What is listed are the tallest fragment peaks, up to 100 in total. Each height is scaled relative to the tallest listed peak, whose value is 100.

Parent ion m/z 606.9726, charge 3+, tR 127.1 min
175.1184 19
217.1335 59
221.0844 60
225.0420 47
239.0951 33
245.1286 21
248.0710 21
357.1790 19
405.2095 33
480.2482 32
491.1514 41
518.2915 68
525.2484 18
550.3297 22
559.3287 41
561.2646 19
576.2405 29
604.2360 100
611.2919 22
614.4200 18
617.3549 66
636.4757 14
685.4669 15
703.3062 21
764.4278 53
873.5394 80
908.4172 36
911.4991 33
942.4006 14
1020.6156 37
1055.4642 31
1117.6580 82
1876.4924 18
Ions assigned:
y1+ +R	175.12
y3+ +TE	405.21
y4+ +L	518.29
y5+ +V	617.35
y6+ +F	764.43
y7+ +F	911.50
b6+	611.29
b9+ +PAE	908.42
Plausible peptides:
#1 MPPAVDPAEFFVLTER (very likely, 90%)
PTMs: none
Chemical formula: C84H127N19O24S
Calculated mass: 1817.9022 Da
Matched intensity: 27%
Bonds covered: 7 of 15
Residues whose order the peaks leave open: M1-D6, P7-E9, T14-E15
Probable second peptide in the scan: SC[Carbamidomethyl]ENLVPFSTALQLLK [z=3] - b2+ 248.07, b4+ 491.15, b5+ 604.24, y5+ 614.42, b6+ 703.31, y8+ 873.54, y10+ 1117.66

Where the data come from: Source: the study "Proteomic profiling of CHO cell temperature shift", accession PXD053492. Species of origin: Cricetulus griseus. Cells were lysed in RIPA buffer with sonication, then digested with trypsin by semi-automated SP3. Peptides were separated by nano C18 reversed-phase LC with a 150 min gradient and analysed by Orbitrap DDA (top 20 HCD) in positive mode. The digest was prepared with trypsin. The mass spectrometer used was Orbitrap Eclipse, with HCD as the fragmentation method.